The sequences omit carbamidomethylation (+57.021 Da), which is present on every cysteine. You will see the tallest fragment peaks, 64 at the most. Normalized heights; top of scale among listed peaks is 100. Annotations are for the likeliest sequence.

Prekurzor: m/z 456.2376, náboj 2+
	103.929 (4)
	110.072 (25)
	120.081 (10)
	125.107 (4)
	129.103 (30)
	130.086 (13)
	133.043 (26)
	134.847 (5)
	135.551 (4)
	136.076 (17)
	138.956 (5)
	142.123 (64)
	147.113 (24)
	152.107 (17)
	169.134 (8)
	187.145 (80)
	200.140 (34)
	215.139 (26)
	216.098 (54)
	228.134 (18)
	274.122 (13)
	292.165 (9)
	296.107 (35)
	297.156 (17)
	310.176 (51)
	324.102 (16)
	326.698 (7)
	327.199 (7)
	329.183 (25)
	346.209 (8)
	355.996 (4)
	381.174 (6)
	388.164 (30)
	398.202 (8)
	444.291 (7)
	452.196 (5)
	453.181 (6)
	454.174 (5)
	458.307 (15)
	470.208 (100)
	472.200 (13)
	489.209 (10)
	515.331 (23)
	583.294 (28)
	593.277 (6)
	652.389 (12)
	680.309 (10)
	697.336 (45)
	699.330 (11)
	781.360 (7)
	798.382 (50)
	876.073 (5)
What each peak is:
y1 +K	147.113
y2 +Y	310.176
y3 +C	470.208
y4 +I	583.294
y5 +N	697.336
y6 +T	798.382
b2 +IT	215.139
b3 +N	329.183
y1-H2O	129.103
y1-NH3	130.086
y2-H2O	292.165
y3-H2O	452.196
y3-NH3	453.181
y5-NH3	680.309
y6-NH3	781.360
a2	187.145
int. NI-CO	200.140
int. TN	216.098
int. NI	228.134
int. IC	274.122
int. CY-CO	296.107
int. CY	324.102
int. NIC	388.164
imm. C(cam)	133.043
imm. Y	136.076
ID: ITNICYK, probability 0.99
Mods: only the fixed ones; Calculated monoisotopic mass: 910.4582 Da; Bond coverage: 6 of 6; Order taken from the database: none

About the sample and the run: Digestion was done with trypsin. Mass spectrometer Q Exactive HF, fragmentation HCD.